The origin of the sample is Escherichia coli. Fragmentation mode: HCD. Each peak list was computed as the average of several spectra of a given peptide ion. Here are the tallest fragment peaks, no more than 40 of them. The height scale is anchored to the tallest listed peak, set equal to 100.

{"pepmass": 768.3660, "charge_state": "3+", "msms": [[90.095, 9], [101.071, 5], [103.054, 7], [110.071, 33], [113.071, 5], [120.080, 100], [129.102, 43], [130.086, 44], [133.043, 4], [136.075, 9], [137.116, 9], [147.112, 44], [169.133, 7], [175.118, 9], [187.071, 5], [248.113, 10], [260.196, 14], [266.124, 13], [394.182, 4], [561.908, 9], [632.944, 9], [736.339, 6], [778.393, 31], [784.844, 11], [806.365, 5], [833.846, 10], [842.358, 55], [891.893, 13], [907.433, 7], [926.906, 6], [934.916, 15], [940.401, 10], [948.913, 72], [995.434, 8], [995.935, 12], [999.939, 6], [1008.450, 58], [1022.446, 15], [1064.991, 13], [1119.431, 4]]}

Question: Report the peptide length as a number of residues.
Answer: 20 residues in total.

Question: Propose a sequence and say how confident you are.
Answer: GAHQRLDEGCTERDDVNFLK 99%

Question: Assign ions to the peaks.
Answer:
- 120.080: imm F
- 948.913: b17++
- 842.358: b15++
- 147.112: y1
- 130.086: y1-NH3
- 129.102: y1-H2O
- 110.071: imm H
- 778.393: b7
- 1022.446: b18++
- 260.196: y2
- 266.124: b3
- 891.893: b16++
- 784.844: b14++
- 940.401: b17-NH3++
- 833.846: b15-NH3++
- 248.113: b3-H2O
- 907.433: b8
- 101.071: a2
- 187.071: EG internal
- 394.182: b4

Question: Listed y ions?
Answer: y1 and y2.

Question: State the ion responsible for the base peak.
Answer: m/z 120.080 corresponds to imm F, i.e. the immonium ion of phenylalanine.

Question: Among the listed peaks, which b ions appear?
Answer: b3, b4, b7, b8, b14, b15, b16, b17 and b18.